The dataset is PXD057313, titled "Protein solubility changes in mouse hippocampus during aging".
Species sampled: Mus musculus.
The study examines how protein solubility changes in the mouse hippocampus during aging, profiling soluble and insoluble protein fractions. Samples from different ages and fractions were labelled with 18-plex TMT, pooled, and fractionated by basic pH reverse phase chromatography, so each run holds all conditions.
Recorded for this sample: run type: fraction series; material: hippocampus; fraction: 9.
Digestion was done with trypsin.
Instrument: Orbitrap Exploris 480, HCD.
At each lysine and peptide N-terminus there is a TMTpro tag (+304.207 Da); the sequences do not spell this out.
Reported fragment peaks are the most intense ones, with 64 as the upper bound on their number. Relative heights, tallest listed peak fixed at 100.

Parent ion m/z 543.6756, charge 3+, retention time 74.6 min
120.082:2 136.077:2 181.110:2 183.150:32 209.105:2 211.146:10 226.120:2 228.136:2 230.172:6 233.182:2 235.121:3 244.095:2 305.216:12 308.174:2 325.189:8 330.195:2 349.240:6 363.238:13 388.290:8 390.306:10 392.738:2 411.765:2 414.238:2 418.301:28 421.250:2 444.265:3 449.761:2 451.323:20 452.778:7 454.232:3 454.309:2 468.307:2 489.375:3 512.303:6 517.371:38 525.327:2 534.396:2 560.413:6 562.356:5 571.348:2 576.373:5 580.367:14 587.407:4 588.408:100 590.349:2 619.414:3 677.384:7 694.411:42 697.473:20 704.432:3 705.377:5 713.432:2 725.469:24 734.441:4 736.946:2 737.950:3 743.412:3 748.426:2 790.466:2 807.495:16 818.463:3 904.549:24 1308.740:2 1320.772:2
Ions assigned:
181.110: internal AH-CO
183.150: internal PL-CO
209.105: internal AH
211.146: internal PL
228.136: internal LN
235.121: internal HP
244.095: internal NE
305.216: tag ion
308.174: internal VAH
325.189: internal PLN
363.238: b4(2+)
390.306: a1
411.765: b5(2+)
418.301: b1
444.265: y5-NH3(2+)
451.323: y1
452.778: y5(2+)
454.232: internal PLNE
468.307: b6(2+)
489.375: a2
512.303: y6-H2O(2+)
517.371: b2
525.327: b7(2+)
560.413: a3
562.356: y2-H2O
580.367: y2
588.408: b3
677.384: y3-NH3
694.411: y3
697.473: a4
725.469: b4
790.466: y4-NH3
807.495: y4
904.549: y5
Top hit: IVAHPLNEK (0.99)
Chemical formula: C62[13C]14H127N15[15N]4O19; Mass error: +8.8 ppm; Share of listed intensity explained: 84%; Backbone bonds with an ion: 8 of 8; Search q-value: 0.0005; Protein's organism: Mus musculus; Stretches of unproven order: none